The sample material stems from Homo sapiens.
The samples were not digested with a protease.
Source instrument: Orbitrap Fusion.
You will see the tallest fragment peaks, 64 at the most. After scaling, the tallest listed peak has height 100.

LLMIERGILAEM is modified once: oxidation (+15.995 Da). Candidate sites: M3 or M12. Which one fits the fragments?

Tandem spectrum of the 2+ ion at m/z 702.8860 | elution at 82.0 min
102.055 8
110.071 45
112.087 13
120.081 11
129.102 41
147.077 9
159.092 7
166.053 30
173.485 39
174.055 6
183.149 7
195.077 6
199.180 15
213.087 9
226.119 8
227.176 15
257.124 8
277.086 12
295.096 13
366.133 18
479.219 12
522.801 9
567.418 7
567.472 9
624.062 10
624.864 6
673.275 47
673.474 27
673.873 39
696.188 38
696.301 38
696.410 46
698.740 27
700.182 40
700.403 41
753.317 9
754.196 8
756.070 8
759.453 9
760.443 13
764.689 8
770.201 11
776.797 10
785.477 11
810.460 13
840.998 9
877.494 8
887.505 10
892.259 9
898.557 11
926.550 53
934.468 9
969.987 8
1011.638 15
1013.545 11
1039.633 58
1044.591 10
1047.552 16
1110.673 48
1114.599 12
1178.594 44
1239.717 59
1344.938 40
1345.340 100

Fits M12, not M3: b8 at 926.550, b9 at 1039.633 and b11 at 1239.717. The location is M12: LLMIERGILAEM(ox).

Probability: 99%
Fragment assignments: y1 (166.053), y2 (295.096), y3 (366.133), y4 (479.219), y8 (934.468), y9 (1047.552), y10 (1178.594), b2 (227.176), b8 (926.550), b9 (1039.633), b10 (1110.673), b11 (1239.717), y2-H2O (277.086), y10-CH4SO (1114.599), a2 (199.180), a8 (898.557), a9 (1011.638), E immonium (102.055), R-NH3 immonium (112.087)